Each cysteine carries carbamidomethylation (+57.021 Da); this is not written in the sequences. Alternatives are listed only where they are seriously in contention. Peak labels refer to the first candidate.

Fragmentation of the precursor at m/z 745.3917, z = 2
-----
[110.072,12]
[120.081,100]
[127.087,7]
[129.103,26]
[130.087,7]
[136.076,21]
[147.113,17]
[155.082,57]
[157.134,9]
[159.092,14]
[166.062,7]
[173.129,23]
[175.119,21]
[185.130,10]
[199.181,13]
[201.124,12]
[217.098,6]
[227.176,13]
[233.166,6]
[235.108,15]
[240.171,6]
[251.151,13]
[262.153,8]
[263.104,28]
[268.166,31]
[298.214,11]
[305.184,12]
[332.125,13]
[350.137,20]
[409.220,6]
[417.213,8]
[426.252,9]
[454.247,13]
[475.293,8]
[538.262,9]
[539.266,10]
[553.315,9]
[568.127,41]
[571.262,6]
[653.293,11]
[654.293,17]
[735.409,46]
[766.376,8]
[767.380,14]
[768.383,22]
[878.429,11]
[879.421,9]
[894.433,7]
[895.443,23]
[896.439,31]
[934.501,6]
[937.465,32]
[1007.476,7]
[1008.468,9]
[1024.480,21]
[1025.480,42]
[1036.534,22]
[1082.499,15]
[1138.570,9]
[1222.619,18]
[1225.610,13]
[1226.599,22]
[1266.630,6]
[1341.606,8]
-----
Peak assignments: y1 +K (147.113) | y3 +TG (305.184) | y5 +GL (475.293) | y7 +PY (735.409) | y9 +SD (937.465) | y10 +V (1036.534) | y11 +W (1222.619) | b2 +PG (155.082) | b3 +I (268.166) | b4 +W (454.247) | b5 +V (553.315) | y1-H2O (129.103) | y1-NH3 (130.087) | a2 (127.087) | a3 (240.171) | a4 (426.252) | imm Y (136.076) | imm W (159.092)
Rank 1: PGIWVSDPYGLTGK
Posterior probability: 99%
Modified residues: none
Error: +5.1 ppm
Matched intensity: 33%
Backbone bonds with an ion: 8 of 13
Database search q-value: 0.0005
Protein match: Photosystem II CP47 reaction center protein (psbB, P56777)
Residues: 164-177
Species: Arabidopsis thaliana
Neutral mass: 1488.769 Da
Specificity: one end was not made by the enzyme
Residues whose order the peaks leave open: P1-G2, S6-D7, P8-Y9, G10-L11, T12-G13

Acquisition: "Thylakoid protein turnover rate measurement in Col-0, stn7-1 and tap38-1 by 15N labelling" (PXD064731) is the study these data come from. The analysed material came from Arabidopsis thaliana. Sample conditions: strain: Col-0; genotype: wild type; treatment: 15N metabolic labelling. Proteolytic enzyme: trypsin. Peptides were fragmented with HCD and the spectra were recorded on Orbitrap Exploris 240.